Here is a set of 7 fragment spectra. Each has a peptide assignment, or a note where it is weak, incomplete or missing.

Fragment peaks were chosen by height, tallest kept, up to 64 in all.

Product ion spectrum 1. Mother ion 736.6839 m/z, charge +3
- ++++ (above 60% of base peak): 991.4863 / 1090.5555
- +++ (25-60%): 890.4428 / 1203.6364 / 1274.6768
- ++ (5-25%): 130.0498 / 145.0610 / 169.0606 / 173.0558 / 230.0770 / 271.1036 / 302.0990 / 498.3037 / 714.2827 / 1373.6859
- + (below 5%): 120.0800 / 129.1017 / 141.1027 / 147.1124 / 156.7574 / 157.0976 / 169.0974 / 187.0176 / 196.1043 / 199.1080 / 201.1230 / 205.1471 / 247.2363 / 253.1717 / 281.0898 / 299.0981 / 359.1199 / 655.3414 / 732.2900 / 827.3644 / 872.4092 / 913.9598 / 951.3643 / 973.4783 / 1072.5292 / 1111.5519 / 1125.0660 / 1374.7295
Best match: [Acetyl]-SGDGSGSGSTVALVTGGYDHTIK, 90%
Calculated mass: 2207.0342 Da
Bonds covered: 10 of 22
Protein: Target of rapamycin complex subunit lst8 (LOC113501701, A0A7E5WE25)
Taxon: Trichoplusia ni
Residues whose order the peaks leave open: G2-D3, S5-V11, G16-D19, H20-I22
Marked peaks:
  147.11 y1
  498.30 y4
  890.44 y8
  991.49 y9
  1090.56 y10
  1203.64 y11
  1274.68 y12
  130.05 b1
  302.10 b3
  359.12 b4
  129.10 y1-H2O
  973.48 y9-H2O
  169.06 b2-H2O
  145.06 internal GS
  173.06 internal GD
  201.12 internal TV
  230.08 internal GDG

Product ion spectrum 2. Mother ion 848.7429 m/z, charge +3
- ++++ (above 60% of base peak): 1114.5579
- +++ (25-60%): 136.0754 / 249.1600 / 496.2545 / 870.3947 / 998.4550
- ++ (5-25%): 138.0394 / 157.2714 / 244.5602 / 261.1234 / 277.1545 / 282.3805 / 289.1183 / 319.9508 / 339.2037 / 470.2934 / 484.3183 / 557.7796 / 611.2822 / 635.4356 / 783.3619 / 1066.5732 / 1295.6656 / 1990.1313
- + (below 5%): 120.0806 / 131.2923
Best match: YLAPQHIGYFENLQSTADSSFR, 90%
Calculated mass: 2543.2081 Da
Bonds covered: 6 of 21
Protein: Coiled-coil domain-containing protein 97 (LOC113497170, A0A7E5VVS6)
Taxon: Trichoplusia ni
Residues whose order the peaks leave open: Y1-L2, A3-L13, T16-A17, S19-R22
Marked peaks:
  496.25 y4
  611.28 y5
  783.36 y7
  870.39 y8
  998.46 y9
  277.15 b2
  249.16 a2
  120.08 imm(F)
  136.08 imm(Y)

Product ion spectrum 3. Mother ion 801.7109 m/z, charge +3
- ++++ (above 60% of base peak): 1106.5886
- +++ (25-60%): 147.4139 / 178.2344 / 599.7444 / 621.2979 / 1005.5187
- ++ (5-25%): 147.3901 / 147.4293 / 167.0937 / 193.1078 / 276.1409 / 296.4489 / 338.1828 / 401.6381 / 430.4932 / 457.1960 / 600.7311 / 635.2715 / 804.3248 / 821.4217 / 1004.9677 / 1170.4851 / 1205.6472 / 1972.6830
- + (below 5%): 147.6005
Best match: AEGHGDNWHGHVTALTVGPEYR, 90%
Calculated mass: 2402.1152 Da
Bonds covered: 7 of 21
Protein: N-alpha-acetyltransferase 20 (LOC113496070, A0A7E5VRR8)
Taxon: Trichoplusia ni
Residues whose order the peaks leave open: A1-H4, G5-H11, A14-L15, T16-V17, G18-E20, Y21-R22
Marked peaks:
  338.18 y2
  621.30 y5
  821.42 y7
  1005.52 y9
  1106.59 y10
  1205.65 y11
  1004.97 y18++
  599.74 b11++

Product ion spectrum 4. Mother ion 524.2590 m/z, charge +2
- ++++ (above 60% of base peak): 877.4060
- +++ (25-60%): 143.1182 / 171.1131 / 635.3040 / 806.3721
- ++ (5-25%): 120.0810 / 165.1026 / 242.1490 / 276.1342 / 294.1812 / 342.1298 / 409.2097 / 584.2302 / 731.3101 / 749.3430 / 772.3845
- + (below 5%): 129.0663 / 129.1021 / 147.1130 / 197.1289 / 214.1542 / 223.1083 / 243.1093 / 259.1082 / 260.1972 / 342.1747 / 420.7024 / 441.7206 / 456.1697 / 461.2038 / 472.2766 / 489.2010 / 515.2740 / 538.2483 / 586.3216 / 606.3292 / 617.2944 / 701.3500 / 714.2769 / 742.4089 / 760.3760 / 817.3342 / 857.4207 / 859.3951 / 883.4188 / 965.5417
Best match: FQADNPDIK, 90%
Calculated mass: 1046.5033 Da
Bonds covered: 6 of 8
Protein: Cytochrome c oxidase subunit 4 (LOC113493724, A0A7E5VGR7)
Taxon: Trichoplusia ni
Residues whose order the peaks leave open: F1-Q2, P6-D7
Marked peaks:
  147.11 y1
  260.20 y2
  472.28 y4
  586.32 y5
  701.35 y6
  772.38 y7
  276.13 b2
  129.10 y1-H2O
  342.17 y6-H2O++
  883.42 y8-NH3
  441.72 y8-H2O++
  259.11 b2-NH3
  120.08 imm(F)

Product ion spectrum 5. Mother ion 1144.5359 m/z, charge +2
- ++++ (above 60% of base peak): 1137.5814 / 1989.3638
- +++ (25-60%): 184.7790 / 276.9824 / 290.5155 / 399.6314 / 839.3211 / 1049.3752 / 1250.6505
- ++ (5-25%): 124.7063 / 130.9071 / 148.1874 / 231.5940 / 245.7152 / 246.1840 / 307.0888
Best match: EVPTSDDM[Oxidation]FIDANSLDYLVK, 60%
Marked peaks:
  246.18 y2
  1137.58 y10
  1250.65 y11

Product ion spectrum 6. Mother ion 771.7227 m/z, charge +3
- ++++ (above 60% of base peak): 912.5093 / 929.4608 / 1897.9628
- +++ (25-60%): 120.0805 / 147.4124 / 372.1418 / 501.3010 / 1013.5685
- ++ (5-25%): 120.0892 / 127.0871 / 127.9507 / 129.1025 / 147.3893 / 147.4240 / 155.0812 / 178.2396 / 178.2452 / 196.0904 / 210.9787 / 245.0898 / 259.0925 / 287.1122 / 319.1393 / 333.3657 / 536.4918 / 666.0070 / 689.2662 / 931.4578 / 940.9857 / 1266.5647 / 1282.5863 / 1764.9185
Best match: FNGPPSDTLSFHTPEGKPGTVK, 60%
Marked peaks:
  501.30 y5
  912.51 y9
  1013.57 y10
  1897.96 y18
  319.14 b3
  129.10 y1-H2O
  245.09 b2-NH3
  1282.59 b12-H2O
  127.09 internal GP-CO
  155.08 internal GP
  120.08 imm(F)

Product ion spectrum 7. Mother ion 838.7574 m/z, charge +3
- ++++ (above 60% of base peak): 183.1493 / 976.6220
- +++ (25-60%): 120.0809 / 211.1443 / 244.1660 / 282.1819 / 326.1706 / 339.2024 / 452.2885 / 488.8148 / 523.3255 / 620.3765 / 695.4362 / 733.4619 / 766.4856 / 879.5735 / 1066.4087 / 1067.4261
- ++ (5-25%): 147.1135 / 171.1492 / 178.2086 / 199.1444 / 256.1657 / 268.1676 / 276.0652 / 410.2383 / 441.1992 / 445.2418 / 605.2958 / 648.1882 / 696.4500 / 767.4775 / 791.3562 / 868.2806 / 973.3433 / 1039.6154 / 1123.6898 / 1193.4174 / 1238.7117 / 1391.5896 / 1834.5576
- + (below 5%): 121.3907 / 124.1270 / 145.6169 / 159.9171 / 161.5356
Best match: VVGYADGEC[Carbamidomethyl]DPIDFPIAPAVAIPK, 99%
Calculated mass: 2513.2512 Da
Bonds covered: 13 of 23
Residues whose order the peaks leave open: Y4-D6, G7-E8, C9-D10, P11-I12, P18-I22
Marked peaks:
  147.11 y1
  244.17 y2
  695.44 y7
  766.49 y8
  879.57 y9
  976.62 y10
  488.81 y10++
  1123.69 y11
  1238.71 y12
  199.14 b2
  256.17 b3
  605.30 b6
  791.36 b8
  1066.41 b10
  1391.59 b13
  171.15 a2
  183.15 internal PI-CO
  211.14 internal PI
  268.17 internal PAV
  276.07 internal C[Carbamidomethyl]D
  282.18 internal PIA
  326.17 internal DPI
  339.20 internal APAV
  441.20 internal DPID
  452.29 internal PAVAI
  120.08 imm(F)

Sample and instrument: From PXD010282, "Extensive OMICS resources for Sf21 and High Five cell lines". Organisms in this study: Spodoptera frugiperda and Trichoplusia ni. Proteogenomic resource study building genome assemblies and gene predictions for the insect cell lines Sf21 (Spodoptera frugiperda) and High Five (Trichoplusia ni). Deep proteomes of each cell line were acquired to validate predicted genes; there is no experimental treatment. Digest: trypsin. Peaks come from MaxQuant's processed lists, in which most multiply charged fragments are given as 1+.